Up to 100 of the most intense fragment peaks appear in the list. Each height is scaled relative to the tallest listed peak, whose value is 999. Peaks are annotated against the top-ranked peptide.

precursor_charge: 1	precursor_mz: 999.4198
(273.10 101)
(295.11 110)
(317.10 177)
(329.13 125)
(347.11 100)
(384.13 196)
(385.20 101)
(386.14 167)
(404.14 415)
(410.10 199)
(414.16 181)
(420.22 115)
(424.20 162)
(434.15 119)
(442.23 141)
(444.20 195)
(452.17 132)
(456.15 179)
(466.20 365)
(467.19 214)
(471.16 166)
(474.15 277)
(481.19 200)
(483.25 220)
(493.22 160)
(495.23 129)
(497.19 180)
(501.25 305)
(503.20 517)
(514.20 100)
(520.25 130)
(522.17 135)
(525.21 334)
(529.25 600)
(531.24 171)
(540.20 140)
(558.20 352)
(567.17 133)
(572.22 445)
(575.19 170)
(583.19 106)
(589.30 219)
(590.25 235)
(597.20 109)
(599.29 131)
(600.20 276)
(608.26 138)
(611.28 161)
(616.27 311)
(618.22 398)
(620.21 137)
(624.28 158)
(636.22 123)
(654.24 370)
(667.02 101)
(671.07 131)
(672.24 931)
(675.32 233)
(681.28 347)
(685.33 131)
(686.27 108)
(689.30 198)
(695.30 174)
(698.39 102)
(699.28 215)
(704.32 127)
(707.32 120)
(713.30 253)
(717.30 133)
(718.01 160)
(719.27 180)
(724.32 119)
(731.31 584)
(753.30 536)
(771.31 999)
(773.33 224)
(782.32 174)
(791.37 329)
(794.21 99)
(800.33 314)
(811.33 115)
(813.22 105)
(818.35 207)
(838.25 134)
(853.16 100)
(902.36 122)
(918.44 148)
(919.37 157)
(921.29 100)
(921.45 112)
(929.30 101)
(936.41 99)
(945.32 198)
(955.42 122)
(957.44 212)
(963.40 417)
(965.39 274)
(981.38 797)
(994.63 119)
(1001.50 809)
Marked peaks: int. GSSD (347.11), y(3) (384.13), b(4) (385.20), b(5)-H2O (424.20), b(5) (442.23), y(4) (471.16), b(6) (529.25), y(5)-H2O (540.20), y(5) (558.20), y(6)-H2O (597.20), b(7) (616.27), y(7)-H2O (654.24), y(7) (672.24), b(8)-H2O (713.30), b(8) (731.31), y(8)-H2O (753.30), y(8) (771.31), b(9)-H2O (800.33), b(9) (818.35), prec-H2O (981.38)
Assignment: EVVGGSSDSY [0.99]
PTMs: none
Molecular formula: C41H62N10O19
Precursor error: -6.8 ppm
Share of listed intensity explained: 32%
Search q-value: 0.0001
Taxon: Homo sapiens
Observed mass: 998.413 Da
Order not fixed by the main ion series: E1-V2

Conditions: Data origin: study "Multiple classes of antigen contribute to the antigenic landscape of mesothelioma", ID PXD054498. The biological material was derived from Homo sapiens. Conditions of this sample: material: pleural effusion cells; clinical group: epithelioid malignant pleural mesothelioma; extract: HLA class I peptides (W6/32 immunoprecipitation). Enzyme: none (no digestion step). Mass spectrometer: Bruker Daltonics timsTOF series.